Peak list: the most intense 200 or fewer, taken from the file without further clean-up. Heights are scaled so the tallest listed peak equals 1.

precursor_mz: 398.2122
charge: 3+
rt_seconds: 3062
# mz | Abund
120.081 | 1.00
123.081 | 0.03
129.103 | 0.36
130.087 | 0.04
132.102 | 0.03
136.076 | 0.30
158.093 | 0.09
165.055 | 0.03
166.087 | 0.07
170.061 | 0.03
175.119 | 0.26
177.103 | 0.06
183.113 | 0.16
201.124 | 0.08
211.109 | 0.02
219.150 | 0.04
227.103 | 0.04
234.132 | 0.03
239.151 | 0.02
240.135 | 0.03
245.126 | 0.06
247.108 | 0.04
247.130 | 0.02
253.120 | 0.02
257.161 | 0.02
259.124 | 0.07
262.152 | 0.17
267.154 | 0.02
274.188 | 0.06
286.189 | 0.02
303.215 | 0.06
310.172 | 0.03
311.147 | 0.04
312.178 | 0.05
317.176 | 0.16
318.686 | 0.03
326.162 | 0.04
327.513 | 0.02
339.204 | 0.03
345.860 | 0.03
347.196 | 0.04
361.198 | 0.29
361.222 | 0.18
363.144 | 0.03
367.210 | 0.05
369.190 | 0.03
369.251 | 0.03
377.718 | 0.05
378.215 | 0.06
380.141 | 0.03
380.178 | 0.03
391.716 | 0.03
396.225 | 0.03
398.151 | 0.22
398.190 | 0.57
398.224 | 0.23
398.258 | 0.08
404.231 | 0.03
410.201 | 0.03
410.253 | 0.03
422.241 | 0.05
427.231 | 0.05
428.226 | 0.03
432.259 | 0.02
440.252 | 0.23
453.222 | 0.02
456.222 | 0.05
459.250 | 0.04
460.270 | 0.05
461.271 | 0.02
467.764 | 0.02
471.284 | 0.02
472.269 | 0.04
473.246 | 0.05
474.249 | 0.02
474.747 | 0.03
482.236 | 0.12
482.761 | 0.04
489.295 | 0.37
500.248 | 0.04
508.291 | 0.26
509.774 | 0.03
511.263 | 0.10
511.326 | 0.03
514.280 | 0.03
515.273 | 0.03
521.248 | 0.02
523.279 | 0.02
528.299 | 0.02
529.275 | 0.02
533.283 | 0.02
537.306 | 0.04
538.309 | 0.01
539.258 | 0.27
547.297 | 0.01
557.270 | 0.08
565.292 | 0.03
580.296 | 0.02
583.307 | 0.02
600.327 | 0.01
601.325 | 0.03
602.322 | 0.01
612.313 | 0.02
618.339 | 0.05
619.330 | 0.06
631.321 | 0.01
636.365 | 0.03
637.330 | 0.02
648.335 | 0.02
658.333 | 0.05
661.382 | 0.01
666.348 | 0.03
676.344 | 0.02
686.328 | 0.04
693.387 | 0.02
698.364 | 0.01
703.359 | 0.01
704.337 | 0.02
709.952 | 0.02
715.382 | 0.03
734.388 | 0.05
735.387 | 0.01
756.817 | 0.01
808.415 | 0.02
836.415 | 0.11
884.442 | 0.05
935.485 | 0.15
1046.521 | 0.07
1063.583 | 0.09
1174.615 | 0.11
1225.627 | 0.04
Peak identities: imm F at 120.081, y1-H2O+ at 129.103, y1-NH3+ at 130.087, a2+ at 201.124, b2-H2O+ at 211.109, y2-NH3+ at 286.189, y2+ at 303.215, y4-NH3++ at 310.172, y4++ at 318.686, y5++ at 347.196, b3-H2O+ at 367.210, int VRDG at 428.226, y3-H2O+ at 471.284, y3-NH3+ at 472.269, b4-H2O+ at 482.236, y7++ at 482.761, y3+ at 489.295, b4+ at 500.248, a5+ at 529.275, b5-H2O+ at 539.258, b5+ at 557.270, y4+ at 636.365, a6+ at 676.344, b6-H2O+ at 686.328, y5+ at 693.387, b6+ at 704.337, y6+ at 808.415, b8+ at 1046.521, y8+ at 1063.583
Peptide matches:
  EVRDGFWRK (prob. 99%)
Mods: none
Explained intensity: 33%
Bond coverage: 8 of 8
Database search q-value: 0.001
Protein: Bone morphogenetic protein 1 (BMP1, P13497)
Stretches of unproven order: none

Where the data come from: Sample species: Homo sapiens. Recorded for this sample: material: lung tumor tissue; clinical group: non-small cell lung carcinoma; extract: MHC class I immunoprecipitation (W6/32), eluted peptides. The workflow contained no protease digestion step. Measurements were performed with orbitrap as the instrument.